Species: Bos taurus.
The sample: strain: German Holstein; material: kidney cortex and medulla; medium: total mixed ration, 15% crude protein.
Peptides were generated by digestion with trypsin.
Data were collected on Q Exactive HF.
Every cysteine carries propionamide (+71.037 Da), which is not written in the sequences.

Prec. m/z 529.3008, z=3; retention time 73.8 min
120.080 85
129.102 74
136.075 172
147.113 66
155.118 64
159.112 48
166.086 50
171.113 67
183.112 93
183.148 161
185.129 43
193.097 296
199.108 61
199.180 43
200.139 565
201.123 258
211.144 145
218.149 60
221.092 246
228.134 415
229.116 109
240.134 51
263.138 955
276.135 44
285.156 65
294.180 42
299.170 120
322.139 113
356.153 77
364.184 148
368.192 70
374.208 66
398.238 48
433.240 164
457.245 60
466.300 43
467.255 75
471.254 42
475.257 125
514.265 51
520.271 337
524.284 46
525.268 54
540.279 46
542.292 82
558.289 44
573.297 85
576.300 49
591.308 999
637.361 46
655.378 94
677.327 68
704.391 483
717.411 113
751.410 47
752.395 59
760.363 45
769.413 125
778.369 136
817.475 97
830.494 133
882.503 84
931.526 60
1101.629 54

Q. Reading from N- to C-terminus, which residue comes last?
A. That is lysine (K).

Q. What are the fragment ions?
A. 591.31 (y7+), 200.14 (a2+), 704.39 (y8+), 228.13 (b2+), 520.27 (y6+), 201.12 (y2-NH3+), 433.24 (y5+), 769.41 (b8+), 299.17 (b3+), 817.48 (y9+), 655.38 (b7+), 573.30 (y7-H2O+), 882.50 (b9+), 542.29 (b6+), 467.26 (b5-H2O+), 129.10 (y1-H2O+), 368.19 (b4-H2O+), 171.11 (int GL), 147.11 (y1+), 285.16 (int GLN), 931.53 (y10+), 218.15 (y2+), 752.40 (b8-NH3+), 525.27 (b6-NH3+), 1101.63 (y12+), 398.24 (int GLNL), 751.41 (b8-H2O+), 637.36 (b7-H2O+), 524.28 (b6-H2O+), 185.13 (int LA)

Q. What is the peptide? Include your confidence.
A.
1. NLASVGLNLIASGGTAK - 0.99

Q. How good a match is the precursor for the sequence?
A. m/z (calc) = 529.3018; error = -1.9 ppm.